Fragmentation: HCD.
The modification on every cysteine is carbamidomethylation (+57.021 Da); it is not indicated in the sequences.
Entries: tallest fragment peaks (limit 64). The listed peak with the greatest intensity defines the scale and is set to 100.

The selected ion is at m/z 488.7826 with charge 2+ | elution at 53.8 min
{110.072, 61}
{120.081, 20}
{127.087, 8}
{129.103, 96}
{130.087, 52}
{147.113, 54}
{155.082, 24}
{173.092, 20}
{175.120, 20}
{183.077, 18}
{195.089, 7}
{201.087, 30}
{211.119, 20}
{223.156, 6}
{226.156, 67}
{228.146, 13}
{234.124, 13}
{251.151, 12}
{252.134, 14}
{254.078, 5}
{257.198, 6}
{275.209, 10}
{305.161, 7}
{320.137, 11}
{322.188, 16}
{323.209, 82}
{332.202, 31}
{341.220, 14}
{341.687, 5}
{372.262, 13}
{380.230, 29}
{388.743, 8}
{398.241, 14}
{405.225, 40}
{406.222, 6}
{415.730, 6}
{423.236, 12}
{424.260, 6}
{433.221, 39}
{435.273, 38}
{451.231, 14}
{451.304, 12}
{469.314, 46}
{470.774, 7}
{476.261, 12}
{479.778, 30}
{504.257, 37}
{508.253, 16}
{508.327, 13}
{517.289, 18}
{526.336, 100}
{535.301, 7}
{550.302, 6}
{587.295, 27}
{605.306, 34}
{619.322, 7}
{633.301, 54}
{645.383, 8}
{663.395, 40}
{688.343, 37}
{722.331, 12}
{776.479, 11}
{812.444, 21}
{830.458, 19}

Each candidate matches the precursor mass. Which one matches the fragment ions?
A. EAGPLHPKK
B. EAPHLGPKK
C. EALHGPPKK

It is C, EALHGPPKK. Totals of matched b and y ions: 10 for A, 10 for B and 16 for C.

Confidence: firm
Interpreted peaks:
* 110.072 = immonium H
* 127.087 = int GP-CO
* 129.103 = y1-H2O
* 130.087 = y1-NH3
* 147.113 = y1
* 155.082 = int GP
* 173.092 = a2
* 183.077 = b2-H2O
* 195.089 = int HG
* 201.087 = b2
* 223.156 = int LH-CO
* 226.156 = int PK
* 251.151 = int LH
* 252.134 = int GPP
* 257.198 = y2-H2O
* 275.209 = y2
* 322.188 = int ALH
* 323.209 = int PPK
* 332.202 = y6^2+
* 372.262 = y3
* 380.230 = y7-NH3^2+
* 388.743 = y7^2+
* 405.225 = int LHGP
* 415.730 = b8^2+
* 423.236 = a4
* 424.260 = y8^2+
* 433.221 = b4-H2O
* 451.231 = b4
* 451.304 = y4-H2O
* 469.314 = y4
* 479.778 = precursor-H2O^2+
* 508.253 = b5
* 526.336 = y5
* 587.295 = b6-H2O
* 605.306 = b6
* 663.395 = y6
* 776.479 = y7
* 812.444 = b8-H2O
* 830.458 = b8